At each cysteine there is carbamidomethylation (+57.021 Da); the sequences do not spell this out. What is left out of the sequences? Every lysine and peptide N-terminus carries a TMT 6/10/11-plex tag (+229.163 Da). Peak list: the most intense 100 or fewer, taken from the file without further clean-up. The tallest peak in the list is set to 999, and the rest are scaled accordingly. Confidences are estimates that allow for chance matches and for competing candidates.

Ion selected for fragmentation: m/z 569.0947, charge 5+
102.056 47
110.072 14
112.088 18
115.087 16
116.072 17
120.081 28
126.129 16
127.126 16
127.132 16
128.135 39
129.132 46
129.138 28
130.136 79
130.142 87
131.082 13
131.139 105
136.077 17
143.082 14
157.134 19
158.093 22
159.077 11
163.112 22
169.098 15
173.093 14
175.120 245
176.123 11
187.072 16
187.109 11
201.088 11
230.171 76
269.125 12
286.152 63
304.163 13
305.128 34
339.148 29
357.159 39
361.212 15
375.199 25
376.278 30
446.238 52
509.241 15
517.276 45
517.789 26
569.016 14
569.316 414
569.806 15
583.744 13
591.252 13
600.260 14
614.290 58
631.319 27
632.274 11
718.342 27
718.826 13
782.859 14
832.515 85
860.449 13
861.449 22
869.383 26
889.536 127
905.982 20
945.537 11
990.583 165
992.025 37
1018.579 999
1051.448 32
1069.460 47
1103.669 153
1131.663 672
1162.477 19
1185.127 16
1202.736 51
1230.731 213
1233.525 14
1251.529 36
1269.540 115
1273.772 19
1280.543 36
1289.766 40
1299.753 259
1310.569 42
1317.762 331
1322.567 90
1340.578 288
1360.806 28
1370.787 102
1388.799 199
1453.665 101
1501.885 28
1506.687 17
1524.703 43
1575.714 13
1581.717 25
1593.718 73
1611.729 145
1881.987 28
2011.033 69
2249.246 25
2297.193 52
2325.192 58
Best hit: MNKGELVSAIAAEAELSNAAAER + a calcium ion in place of two protons (+37.947 Da) (site open)
Confidence in the match: 90%
Lower-ranked matches: -
Protein's organism: Cupriavidus necator
Neutral mass: 2840.437 Da
Annotated peaks:
175.120  y1 +R
304.163  y2 +E
375.199  y3 +A
446.238  y4 +A
517.276  y5 +A
631.319  y6 +N
1269.540  y12
1340.578  y13 +A
1453.665  y14 +I
1524.703  y15 +A
1611.729  y16 +S
361.212  b1 +M
832.515  b3 +NK
889.536  b4 +G
1018.579  b5 +E
1131.663  b6 +L
1230.731  b7 +V
1317.762  b8 +S
1388.799  b9 +A
1501.885  b10 +I
905.982  b13++ +AAE(+37.95)
1881.987  b14 +A
2011.033  b15 +E
2325.192  b18 +LSN
158.093  y1-NH3
286.152  y2-H2O
614.290  y6-NH3
1251.529  y12-H2O
1322.567  y13-H2O
718.826  y14-NH3++
1506.687  y15-H2O
1593.718  y16-H2O
1299.753  b8-H2O
1370.787  b9-H2O
990.583  a5
1103.669  a6
1202.736  a7
1289.766  a8
1360.806  a9
2297.193  a18
115.087  internal-AA-CO
131.082  internal-SA-CO
143.082  internal-AA
159.077  internal-SA
169.098  internal-VS-H2O
173.093  internal-AE-CO
187.072  internal-GE
187.109  internal-VS
201.088  internal-AE
102.056  immonium E
112.088  immonium R-NH3
230.171  intact tag
126.129  tag reporter
127.126  tag reporter
127.132  tag reporter
128.135  tag reporter
129.132  tag reporter
129.138  tag reporter
130.136  tag reporter
130.142  tag reporter
131.139  tag reporter
176.123  y1 iso1

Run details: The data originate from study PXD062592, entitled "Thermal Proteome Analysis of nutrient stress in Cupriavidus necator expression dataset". The sample comes from Cupriavidus necator H16. Proteolysis was carried out with trypsin. Tandem mass spectra were obtained on Q Exactive. Processing: isotope clusters collapsed and converted to charge 1; other peaks left as measured.